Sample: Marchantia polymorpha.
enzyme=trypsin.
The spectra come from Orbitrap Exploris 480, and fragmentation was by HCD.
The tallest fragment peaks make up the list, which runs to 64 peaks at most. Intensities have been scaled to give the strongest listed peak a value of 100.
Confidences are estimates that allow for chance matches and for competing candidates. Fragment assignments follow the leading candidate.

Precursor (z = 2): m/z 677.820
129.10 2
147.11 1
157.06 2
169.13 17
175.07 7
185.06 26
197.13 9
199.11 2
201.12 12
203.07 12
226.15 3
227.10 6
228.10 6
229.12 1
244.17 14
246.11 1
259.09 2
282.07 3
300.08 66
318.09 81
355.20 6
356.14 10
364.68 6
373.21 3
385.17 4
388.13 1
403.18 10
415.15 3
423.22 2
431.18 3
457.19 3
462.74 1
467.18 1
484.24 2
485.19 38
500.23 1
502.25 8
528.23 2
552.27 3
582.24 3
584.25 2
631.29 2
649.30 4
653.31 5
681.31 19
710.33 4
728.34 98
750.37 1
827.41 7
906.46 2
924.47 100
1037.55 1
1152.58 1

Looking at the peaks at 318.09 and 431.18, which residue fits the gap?
The gap is 113.09, which matches leucine or isoleucine (L/I), residue mass 113.08.

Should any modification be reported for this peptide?
No.

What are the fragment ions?
ion	m/z
y1-H2O	129.10
y1	147.11
PV-CO internal	169.13
a2	175.07
b2-H2O	185.06
PV internal	197.13
PE-CO internal	199.11
DI-CO internal	201.12
b2	203.07
y2-H2O	226.15
PE internal	227.10
DI internal	229.12
y2	244.17
EE internal	259.09
b3-H2O	300.08
b3	318.09
y3-H2O	355.20
PEE internal	356.14
y6++	364.68
y3	373.21
EEE internal	388.13
a4	403.18
PVPE internal	423.22
b4	431.18
y8++	462.74
y4-H2O	484.24
PEEE internal	485.19
a5	500.23
y4	502.25
b5	528.23
PVPEE internal	552.27
PEEEP internal	582.24
y5	631.29
PVPEEE internal	681.31
y6-H2O	710.33
y6	728.34
y7	827.41
y8-H2O	906.46
y8	924.47
y9	1037.55
y10	1152.58

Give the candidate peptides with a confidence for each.
DSDIPVPEEEPK
Chance of being right: 99%